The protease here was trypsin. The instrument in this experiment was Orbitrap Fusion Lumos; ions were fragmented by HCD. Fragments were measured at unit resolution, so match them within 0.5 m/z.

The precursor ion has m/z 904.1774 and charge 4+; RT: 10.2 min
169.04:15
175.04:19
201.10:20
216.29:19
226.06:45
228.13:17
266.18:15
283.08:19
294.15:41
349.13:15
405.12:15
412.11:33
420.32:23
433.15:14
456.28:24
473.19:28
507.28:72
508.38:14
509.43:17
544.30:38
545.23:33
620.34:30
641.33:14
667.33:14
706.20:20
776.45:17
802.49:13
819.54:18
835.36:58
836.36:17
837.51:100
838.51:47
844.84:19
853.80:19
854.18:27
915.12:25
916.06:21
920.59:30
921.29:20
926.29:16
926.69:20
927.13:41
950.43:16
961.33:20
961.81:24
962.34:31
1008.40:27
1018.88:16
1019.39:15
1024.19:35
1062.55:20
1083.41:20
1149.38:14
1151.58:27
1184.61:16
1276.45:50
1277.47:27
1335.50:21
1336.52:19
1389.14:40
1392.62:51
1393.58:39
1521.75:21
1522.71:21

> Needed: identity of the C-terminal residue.
R, that is, arginine.

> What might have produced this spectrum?
VKTSQPPVPQGEAEEDSQGKEGPSGSGDSQLSASSR
Match confidence: 99%

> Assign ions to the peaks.
y1+ at 175.04 | b2+ at 228.13 | y3+ at 349.13 | y4+ at 420.32 | y5+ at 507.28 | y5+ iso1 at 508.38 | b5+ at 544.30 | y6+ at 620.34 | b6+ at 641.33 | b8-H2O+ at 819.54 | y8+ at 835.36 | y8+ iso1 at 836.36 | b8+ at 837.51 | b8+ iso1 at 838.51 | y18++ at 854.18 | y28+++ at 926.69 | b28+++ at 927.13 | y9+ at 950.43 | y20++ at 961.81 | y21++ at 1018.88 | y31+++ at 1024.19 | b10+ at 1062.55 | y12+ at 1151.58 | y26++ at 1276.45 | y14+ at 1335.50 | y14+ iso1 at 1336.52 | y28++ at 1389.14 | y15+ at 1392.62 | y15+ iso1 at 1393.58 | y16+ at 1521.75 | y16+ iso1 at 1522.71